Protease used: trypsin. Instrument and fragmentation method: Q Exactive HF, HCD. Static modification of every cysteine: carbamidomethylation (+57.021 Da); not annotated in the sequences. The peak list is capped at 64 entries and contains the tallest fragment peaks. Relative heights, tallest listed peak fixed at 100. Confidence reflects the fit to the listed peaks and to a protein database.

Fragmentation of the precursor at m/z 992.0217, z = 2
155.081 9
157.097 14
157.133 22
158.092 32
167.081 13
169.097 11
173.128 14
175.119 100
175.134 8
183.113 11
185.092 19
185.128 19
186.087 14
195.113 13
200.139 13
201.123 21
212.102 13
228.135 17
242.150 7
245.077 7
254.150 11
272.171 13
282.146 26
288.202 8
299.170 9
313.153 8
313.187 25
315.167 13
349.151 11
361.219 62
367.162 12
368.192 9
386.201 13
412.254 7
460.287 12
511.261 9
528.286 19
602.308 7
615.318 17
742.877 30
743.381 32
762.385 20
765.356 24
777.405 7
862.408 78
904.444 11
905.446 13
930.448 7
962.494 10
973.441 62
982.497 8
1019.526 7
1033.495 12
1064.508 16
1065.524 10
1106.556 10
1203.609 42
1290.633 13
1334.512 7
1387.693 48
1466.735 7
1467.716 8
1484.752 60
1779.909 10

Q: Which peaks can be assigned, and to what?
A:
| m/z | ion |
|---|---|
| 158.09 | y1-NH3+ |
| 173.13 | a2+ |
| 175.12 | y1+ |
| 183.11 | b2-H2O+ |
| 186.09 | int GGA |
| 201.12 | b2+ |
| 212.10 | int PGG |
| 282.15 | int PPS |
| 299.17 | int INA |
| 315.17 | int SIN |
| 386.20 | int SINA |
| 511.26 | y6-NH3+ |
| 528.29 | y6+ |
| 602.31 | y13++ |
| 615.32 | y7+ |
| 742.88 | y16++ |
| 743.38 | y16++ isotope |
| 762.39 | y8+ |
| 962.49 | y10+ |
| 1019.53 | y11+ |
| 1106.56 | y12+ |
| 1203.61 | y13+ |
| 1290.63 | y14+ |
| 1387.69 | y15+ |
| 1466.74 | y16-H2O+ |
| 1467.72 | y16-NH3+ |
| 1484.75 | y16+ |

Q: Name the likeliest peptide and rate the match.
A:
#1 LSINAPPSPSGSLFSPGGAAR | 0.99

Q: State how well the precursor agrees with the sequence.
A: We calculate m/z 992.0183, so the error is +3.4 ppm.

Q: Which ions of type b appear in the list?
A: b2.

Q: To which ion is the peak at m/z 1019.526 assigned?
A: You are looking at y11+ at m/z 1019.526, which corresponds to the last 11 residues (GSLFSPGGAAR), charge 1+.

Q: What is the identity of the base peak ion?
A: The ion at m/z 175.119 is y1+, corresponding to the last residue (R), charge 1+.